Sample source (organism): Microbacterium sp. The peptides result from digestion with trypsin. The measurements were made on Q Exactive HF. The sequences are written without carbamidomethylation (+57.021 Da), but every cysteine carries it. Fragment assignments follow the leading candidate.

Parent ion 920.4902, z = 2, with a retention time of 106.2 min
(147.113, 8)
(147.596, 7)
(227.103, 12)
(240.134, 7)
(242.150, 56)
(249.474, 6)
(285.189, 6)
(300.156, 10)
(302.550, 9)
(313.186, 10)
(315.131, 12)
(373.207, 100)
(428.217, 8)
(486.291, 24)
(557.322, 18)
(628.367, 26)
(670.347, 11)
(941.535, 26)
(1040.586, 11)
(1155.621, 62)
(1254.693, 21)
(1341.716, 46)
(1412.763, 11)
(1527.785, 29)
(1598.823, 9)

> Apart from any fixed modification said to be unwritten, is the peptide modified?
Negative.

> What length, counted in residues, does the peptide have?
Residue count: 19.

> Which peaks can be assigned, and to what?
147.113 = y1 +K; 373.207 = y3 +PE; 486.291 = y4 +L; 557.322 = y5 +A; 628.367 = y6 +A; 941.535 = y9 +AEL; 1040.586 = y10 +V; 1155.621 = y11 +D; 1254.693 = y12 +V; 1341.716 = y13 +S; 1412.763 = y14 +A; 1527.785 = y15 +D; 1598.823 = y16 +A; 242.150 = b3 +GAI; 313.186 = b4 +A; 428.217 = b5 +D; 285.189 = a4; 227.103 = int PE; 300.156 = int IAD

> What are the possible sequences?
  GAIADASVDVAELAALPEK (high)

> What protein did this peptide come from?
Glutamine--fructose-6-phosphate transaminase (Isomerizing) (glmS, A0ACD4B807, Microbacterium maritypicum), residues 427 to 445.

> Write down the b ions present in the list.
b3, b4 and b5.

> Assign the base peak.
The peak at m/z 373.207 is y3: the last 3 residues (PEK), charge 1+.

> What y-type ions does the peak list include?
y1, y3, y4, y5, y6, y9, y10, y11, y12, y13, y14, y15 and y16.